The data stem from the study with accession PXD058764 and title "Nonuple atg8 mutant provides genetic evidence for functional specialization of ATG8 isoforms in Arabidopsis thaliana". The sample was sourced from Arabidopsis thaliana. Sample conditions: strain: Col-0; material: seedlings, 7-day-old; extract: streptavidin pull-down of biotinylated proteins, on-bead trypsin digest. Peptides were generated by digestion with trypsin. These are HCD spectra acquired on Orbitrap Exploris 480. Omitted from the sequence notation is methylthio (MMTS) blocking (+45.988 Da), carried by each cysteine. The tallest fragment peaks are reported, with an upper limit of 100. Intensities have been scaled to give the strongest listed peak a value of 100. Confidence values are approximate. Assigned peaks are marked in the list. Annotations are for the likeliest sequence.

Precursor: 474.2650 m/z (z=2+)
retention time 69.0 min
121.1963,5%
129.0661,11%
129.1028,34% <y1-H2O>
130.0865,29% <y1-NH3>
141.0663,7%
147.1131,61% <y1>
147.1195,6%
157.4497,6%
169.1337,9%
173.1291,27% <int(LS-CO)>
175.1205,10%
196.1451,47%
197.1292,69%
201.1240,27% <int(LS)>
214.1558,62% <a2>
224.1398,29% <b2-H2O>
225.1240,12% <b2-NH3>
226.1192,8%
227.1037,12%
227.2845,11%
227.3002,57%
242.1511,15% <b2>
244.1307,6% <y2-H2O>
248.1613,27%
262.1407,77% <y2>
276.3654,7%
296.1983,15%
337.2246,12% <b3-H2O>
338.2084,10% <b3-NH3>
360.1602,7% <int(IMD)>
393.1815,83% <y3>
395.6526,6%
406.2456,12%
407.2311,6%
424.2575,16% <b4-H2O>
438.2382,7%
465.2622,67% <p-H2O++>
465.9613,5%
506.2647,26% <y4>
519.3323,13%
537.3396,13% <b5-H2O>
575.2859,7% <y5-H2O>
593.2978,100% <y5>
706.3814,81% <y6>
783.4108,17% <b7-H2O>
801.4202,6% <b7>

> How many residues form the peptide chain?
The peptide has 8 residues.

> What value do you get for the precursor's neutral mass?
Multiplying (m/z − 1.00728) by 2 gives a neutral mass of 946.515 Da.

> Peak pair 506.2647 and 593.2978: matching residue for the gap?
A gap of 87.0331 fits serine (S), residue mass 87.0320.

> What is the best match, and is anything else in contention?
1) QLLSIMDK (99%)

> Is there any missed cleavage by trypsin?
The peptide contains none.

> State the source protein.
Probable pre-mRNA-splicing factor ATP-dependent RNA helicase DEAH5 (At3g26560, Q38953), residues 1031 to 1038; it is shared, with other genes numbering 2.

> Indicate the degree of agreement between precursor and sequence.
From the calculated m/z, 474.2652, an error of -0.3 ppm follows.